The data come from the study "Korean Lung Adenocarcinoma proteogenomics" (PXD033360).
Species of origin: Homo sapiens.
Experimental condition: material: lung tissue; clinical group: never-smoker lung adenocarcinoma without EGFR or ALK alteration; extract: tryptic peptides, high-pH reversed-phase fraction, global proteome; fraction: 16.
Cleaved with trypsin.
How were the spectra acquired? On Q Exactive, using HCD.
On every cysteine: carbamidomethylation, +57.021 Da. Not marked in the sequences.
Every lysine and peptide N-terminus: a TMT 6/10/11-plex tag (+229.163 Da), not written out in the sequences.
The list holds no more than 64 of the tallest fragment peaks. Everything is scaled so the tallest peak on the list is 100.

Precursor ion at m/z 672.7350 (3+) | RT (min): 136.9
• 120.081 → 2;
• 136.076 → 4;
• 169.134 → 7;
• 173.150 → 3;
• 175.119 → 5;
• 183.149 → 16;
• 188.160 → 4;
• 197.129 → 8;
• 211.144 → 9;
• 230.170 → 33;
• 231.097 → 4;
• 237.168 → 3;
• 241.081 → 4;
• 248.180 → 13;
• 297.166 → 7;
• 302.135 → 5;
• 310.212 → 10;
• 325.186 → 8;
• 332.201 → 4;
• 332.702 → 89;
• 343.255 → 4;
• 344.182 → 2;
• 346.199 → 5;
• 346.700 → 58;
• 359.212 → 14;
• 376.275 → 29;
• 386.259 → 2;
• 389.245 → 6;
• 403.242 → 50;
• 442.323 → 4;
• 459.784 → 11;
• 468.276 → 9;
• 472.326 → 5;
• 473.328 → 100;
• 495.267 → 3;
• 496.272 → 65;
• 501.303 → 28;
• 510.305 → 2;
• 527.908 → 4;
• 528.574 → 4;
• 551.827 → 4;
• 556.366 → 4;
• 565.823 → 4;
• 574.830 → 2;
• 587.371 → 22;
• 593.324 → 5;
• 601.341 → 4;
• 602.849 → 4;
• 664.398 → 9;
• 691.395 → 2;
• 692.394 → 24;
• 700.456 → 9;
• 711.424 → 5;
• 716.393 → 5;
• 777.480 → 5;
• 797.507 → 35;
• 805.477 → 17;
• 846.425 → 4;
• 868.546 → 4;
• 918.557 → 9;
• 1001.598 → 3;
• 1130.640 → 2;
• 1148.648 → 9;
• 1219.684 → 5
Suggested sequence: EHPVLLTEAPLNPK - very high, 99%
PTMs: only the fixed ones
Theoretical neutral mass: 2015.1821 Da
Precursor mass error: +0.5 ppm
Share of listed intensity explained: 77%
Neutral mass: 2015.183 Da
Termini: one end was not made by the enzyme
What each peak is: {"376.275": "y1", "473.328": "y2", "237.168": "y2^2", "587.371": "y3", "700.456": "y4", "797.507": "y5", "868.546": "y6", "359.212": "b1", "496.272": "b2", "593.324": "b3", "297.166": "b3^2", "692.394": "b4", "346.700": "b4^2", "805.477": "b5", "403.242": "b5^2", "918.557": "b6", "459.784": "b6^2", "510.305": "b7^2", "1148.648": "b8", "574.830": "b8^2", "1219.684": "b9", "1001.598": "b7-18", "501.303": "b7-18^2", "1130.640": "b8-18", "565.823": "b8-18^2", "601.341": "b9-18^2", "468.276": "a2", "664.398": "a4", "777.480": "a5", "169.134": "internal PV-28", "183.149": "internal PL-28", "197.129": "internal PV", "211.144": "internal PL", "231.097": "internal TE", "302.135": "internal TEA", "310.212": "internal PVL", "325.186": "internal PLN", "344.182": "internal LTE", "230.170": "whole tag"}